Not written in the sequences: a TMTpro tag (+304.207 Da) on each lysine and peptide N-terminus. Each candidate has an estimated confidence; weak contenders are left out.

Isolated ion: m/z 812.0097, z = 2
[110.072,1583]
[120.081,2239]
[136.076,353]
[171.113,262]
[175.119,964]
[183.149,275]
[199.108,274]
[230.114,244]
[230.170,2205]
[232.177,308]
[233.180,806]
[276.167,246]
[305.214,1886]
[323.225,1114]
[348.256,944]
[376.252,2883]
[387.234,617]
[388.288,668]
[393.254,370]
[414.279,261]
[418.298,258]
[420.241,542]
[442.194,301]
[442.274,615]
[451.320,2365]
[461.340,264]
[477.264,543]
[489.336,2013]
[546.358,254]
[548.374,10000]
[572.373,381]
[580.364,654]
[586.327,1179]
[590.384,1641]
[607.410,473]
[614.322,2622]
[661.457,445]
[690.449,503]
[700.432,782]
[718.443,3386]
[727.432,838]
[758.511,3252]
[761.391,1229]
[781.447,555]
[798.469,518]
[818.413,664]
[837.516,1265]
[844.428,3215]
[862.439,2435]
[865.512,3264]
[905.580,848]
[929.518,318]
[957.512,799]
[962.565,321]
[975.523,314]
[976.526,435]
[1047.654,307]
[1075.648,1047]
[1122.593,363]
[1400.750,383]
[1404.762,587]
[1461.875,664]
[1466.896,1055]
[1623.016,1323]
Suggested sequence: ALTQFPLPK - 99%
Formula: C65[13C]14H129N13[15N]4O18
Error: -0.3 ppm
Bonds covered: 8 of 8
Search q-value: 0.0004
Precursor neutral mass: 1622.005 Da
Stretches of unproven order: none
Peak identities:
F immonium	120.08
int TQ	230.11
tag ion	305.21
a1	348.26
b1	376.25
y1	451.32
a2	461.34
b2	489.34
y2	548.37
b3-H2O	572.37
b3	590.38
y3	661.46
a4	690.45
b4-H2O	700.43
b4	718.44
y4	758.51
a5	837.52
b5	865.51
y5	905.58
b6	962.57
a7	1047.65
b7	1075.65
prec	1623.02

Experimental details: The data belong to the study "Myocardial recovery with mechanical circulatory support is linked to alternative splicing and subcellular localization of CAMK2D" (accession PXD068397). Organism(s): Homo sapiens. Peptides were produced with trypsin as the protease. The instrument was Q Exactive HF-X. The peak lists were processed by MaxQuant, which moves fragments of known charge to their 1+ m/z.